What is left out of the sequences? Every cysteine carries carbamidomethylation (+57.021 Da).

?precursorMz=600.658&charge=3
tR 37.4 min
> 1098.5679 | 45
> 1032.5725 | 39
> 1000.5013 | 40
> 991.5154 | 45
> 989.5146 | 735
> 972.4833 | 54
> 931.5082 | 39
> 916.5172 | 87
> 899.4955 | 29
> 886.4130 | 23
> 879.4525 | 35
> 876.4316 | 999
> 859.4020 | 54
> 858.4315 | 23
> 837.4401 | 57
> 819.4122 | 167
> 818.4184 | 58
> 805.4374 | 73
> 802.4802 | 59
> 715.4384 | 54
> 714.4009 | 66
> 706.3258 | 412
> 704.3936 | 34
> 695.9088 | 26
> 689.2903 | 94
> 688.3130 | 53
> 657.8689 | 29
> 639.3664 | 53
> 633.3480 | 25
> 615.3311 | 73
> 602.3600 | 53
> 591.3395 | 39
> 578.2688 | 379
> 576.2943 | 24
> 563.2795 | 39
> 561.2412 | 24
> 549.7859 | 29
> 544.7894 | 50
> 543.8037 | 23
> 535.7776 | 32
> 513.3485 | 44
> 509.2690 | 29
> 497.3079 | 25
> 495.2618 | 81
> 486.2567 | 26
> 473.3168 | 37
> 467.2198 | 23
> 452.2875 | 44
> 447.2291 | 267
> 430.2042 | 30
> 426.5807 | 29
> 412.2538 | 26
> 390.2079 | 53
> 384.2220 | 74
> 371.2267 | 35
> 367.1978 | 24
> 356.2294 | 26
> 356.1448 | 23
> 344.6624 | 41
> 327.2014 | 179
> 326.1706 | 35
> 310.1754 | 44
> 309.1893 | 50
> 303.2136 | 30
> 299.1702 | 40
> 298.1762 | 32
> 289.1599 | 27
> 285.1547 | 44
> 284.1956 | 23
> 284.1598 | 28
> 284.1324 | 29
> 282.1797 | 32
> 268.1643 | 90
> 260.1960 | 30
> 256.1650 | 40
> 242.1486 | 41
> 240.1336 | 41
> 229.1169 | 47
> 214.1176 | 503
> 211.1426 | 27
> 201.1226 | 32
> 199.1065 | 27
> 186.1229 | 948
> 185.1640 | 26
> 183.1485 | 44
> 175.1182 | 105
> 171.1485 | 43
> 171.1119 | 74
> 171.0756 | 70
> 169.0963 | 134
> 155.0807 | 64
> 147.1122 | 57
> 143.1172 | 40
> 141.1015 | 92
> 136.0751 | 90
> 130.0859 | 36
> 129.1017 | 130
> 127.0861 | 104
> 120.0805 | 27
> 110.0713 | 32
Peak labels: y1 +R at 175.1182, y2 +N at 289.1599, y3 +T at 390.2079, y4 +G at 447.2291, y5 +M at 578.2688, y6 +Q at 706.3258, y7 +L at 819.4122, y8 +G at 876.4316, y9 +I at 989.5146, y9^2 at 495.2618, b2 +(ac)-LQ at 284.1598, y4-NH3 at 430.2042, y5-NH3 at 561.2412, y6-H2O at 688.3130, y6-H2O^2 at 344.6624, y8-NH3 at 859.4020, y9-NH3 at 972.4833, y9-H2O^2 at 486.2567, a2 at 256.1650, IG-CO internal at 143.1172, IG internal at 171.1119, GK internal at 186.1229, NV internal at 214.1176, LQ internal at 242.1486, IGL internal at 284.1956, GLQ internal at 299.1702, NVI internal at 327.2014, NVIG internal at 384.2220, IGLQ internal at 412.2538
Peptide matches:
1. (ac)-LQEGKNVIGLQMGTNR | highly likely, 90%
PTMs: acetylation on the N-terminus | Elemental formula: C75H130N24O25S | Explained intensity: 63% | Cleavages seen: 10 of 15 | Protein: Transgelin-2 (TAGLN2, P37802) | Organism: Homo sapiens | Observed mass: 1798.952 Da | Order not shown by the fragments: L1-Q2, E3-V7

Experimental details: Sampled organism(s): Homo sapiens. Acquired with HCD fragmentation.